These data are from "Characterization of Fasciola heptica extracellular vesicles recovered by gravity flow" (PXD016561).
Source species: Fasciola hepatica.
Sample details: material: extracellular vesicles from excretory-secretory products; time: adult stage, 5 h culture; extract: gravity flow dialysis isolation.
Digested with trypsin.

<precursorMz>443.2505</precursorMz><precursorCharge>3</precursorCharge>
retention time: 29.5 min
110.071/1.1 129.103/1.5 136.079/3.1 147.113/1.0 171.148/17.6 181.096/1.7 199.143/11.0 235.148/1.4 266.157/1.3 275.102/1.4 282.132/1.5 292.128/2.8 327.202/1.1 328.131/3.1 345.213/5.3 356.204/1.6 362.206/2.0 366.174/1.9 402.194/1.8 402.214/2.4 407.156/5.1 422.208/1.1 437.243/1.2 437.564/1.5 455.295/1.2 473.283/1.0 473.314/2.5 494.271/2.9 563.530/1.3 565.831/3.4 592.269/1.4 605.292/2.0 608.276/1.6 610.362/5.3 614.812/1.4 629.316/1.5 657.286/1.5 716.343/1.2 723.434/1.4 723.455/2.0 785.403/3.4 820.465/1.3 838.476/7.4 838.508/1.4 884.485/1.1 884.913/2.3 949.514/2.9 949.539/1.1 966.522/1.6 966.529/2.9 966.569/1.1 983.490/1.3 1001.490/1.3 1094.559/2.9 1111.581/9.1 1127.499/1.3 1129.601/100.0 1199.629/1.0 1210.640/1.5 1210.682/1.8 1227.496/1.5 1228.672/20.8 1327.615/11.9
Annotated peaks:
110.071: Imm-H
129.103: y1-H2O
147.113: y1
171.148: a2
199.143: b2
292.128: int(YQ)
327.202: y3-H2O
345.213: y3
362.206: b3
366.174: int(DIH)
407.156: int(YQD)
437.243: prec-H2O+++
455.295: y4-H2O
473.314: y4
494.271: int(DIHK)
605.292: b5
610.362: y5
723.455: y6
820.465: y7-H2O
838.476: y7
949.514: y8-NH3
966.522: b8-NH3
966.529: y8
1111.581: y9-H2O
1129.601: y9
1210.640: y10-H2O
1228.672: y10
Leading candidate: VVYQDIHKPTK (confidence 99%)
Modifications: none
Molecular formula: C61H98N16O17
Monoisotopic mass: 1326.7296 Da
Matched intensity: 75%
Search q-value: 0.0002
Protein: Ferritin (D915_005474, A0A2H1CBB5)
Protein's organism: Fasciola hepatica
Measured neutral mass: 1326.730 Da
Order not fixed by the main ion series: P9-T10